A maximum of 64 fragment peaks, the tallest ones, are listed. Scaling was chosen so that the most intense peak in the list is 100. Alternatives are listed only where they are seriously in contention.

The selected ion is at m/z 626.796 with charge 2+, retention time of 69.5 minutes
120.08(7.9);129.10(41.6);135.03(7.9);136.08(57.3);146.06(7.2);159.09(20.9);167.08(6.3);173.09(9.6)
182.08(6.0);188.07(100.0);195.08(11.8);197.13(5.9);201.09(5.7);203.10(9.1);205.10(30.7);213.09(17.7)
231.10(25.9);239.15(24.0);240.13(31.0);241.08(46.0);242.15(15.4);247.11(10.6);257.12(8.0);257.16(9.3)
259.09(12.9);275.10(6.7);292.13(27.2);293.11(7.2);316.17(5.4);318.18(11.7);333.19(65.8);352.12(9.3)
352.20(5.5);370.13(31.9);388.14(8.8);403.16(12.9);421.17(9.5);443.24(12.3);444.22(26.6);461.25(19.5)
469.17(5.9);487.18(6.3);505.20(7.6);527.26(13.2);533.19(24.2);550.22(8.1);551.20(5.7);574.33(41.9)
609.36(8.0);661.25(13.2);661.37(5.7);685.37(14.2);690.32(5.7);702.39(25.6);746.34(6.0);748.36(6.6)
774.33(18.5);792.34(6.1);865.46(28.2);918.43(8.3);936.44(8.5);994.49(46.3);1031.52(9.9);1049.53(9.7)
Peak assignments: 136.08 imm Y; 159.09 imm W; 205.10 y1; 231.10 a2; 241.08 b2-H2O; 242.15 internal-QI; 257.16 internal-QK; 259.09 b2; 275.10 internal-EY-H2O; 292.13 internal-YQ; 293.11 internal-EY; 316.17 y2-NH3; 333.19 y2; 370.13 b3-H2O; 388.14 b3; 403.16 internal-EYQ-H2O; 421.17 internal-EYQ; 443.24 y3-H2O; 444.22 y3-NH3; 461.25 y3; 533.19 b4-H2O; 550.22 internal-EEYQ; 551.20 b4; 574.33 y4; 661.25 b5-H2O; 685.37 y5-NH3; 702.39 y5; 774.33 b6-H2O; 792.34 b6; 865.46 y6; 994.49 y7
Candidates, best first:
  EEEYQIQKW, 99%
Elemental formula: C57H81N13O19; Calculated monoisotopic mass: 1251.5772 Da; Explained intensity: 61%; Backbone bonds with an ion: 7 of 8; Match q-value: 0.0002; Source protein: ATP synthase mitochondrial F1 complex assembly factor 2 (ATPAF2, Q8N5M1); Protein's organism: Homo sapiens; Precursor neutral mass: 1251.577 Da

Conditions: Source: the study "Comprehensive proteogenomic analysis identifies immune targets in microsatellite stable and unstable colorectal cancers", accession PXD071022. This one is from Homo sapiens. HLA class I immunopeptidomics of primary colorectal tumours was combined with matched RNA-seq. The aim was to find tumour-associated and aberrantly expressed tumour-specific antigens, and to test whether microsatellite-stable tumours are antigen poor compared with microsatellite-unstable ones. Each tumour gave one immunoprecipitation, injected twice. The peptides went into the measurement without being digested by a protease. Acquisition instrument: Orbitrap Ascend.